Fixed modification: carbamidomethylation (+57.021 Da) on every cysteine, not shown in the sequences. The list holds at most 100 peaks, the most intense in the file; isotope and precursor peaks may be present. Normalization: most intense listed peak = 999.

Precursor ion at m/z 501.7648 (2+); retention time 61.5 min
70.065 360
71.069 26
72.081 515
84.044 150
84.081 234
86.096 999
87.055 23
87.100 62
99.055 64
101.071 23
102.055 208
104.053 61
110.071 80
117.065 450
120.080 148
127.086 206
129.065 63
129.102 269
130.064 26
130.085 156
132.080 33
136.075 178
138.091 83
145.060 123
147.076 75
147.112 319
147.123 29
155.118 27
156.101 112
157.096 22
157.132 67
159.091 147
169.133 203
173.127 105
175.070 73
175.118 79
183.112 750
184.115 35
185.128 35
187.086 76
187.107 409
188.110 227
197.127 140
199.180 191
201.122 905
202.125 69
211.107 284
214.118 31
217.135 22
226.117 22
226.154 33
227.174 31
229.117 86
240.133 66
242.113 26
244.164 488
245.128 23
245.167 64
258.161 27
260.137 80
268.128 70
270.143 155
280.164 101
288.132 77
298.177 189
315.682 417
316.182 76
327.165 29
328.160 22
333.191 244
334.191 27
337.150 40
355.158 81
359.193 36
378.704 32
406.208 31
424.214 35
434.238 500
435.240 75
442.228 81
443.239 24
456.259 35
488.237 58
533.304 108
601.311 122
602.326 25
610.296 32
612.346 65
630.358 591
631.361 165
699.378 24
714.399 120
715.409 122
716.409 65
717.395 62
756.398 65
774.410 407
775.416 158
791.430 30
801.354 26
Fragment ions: P immonium at 70.065 | P immonium isotope at 71.069 | V immonium at 72.081 | E-H2O immonium at 84.044 | K-NH3 immonium at 84.081 | a1 at 102.055 | internal GS-CO at 117.065 | y1-H2O at 129.102 | y1-NH3 at 130.085 | internal GS at 145.060 | y1 at 147.112 | internal VG at 157.096 | W immonium at 159.091 | internal PV-CO at 169.133 | internal PV at 197.127 | a2 at 201.122 | a2 isotope at 202.125 | b2-H2O at 211.107 | b2 at 229.117 | internal GSP at 242.113 | internal TW-CO at 260.137 | b3-H2O at 268.128 | internal PVT-H2O at 280.164 | internal TW at 288.132 | internal PVT at 298.177 | y5++ at 315.682 | y5++ isotope at 316.182 | y2 at 333.191 | y2 isotope at 334.191 | b4-H2O at 355.158 | y7-H2O++ at 378.704 | y3 at 434.238 | y3 isotope at 435.240 | y4 at 533.304 | y5-H2O at 612.346 | y5 at 630.358 | y5 isotope at 631.361 | y6-H2O at 699.378 | y6 at 717.395 | y7-H2O at 756.398 | y7 at 774.410 | y7 isotope at 775.416
Suggested sequence: EVGSPVTWK, 0.99
Chemical formula: C46H71N11O14
Error: -3.1 ppm
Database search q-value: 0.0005
Protein: SCO1 (MEDL_19602, A0A8S3REI6)
Residues: 107-115
Organism: Mytilus edulis
Neutral mass: 1001.515 Da
Order not shown by the fragments: E1-V2

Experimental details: The biological source of the sample is Mytilus edulis. Sample details: material: digestive gland mitochondria; extract: phosphoprotein enrichment; treatment: hypoxia-reoxygenation (10 min anoxia, 15 min reoxygenation). The peptides result from digestion with trypsin. Measured on Q Exactive.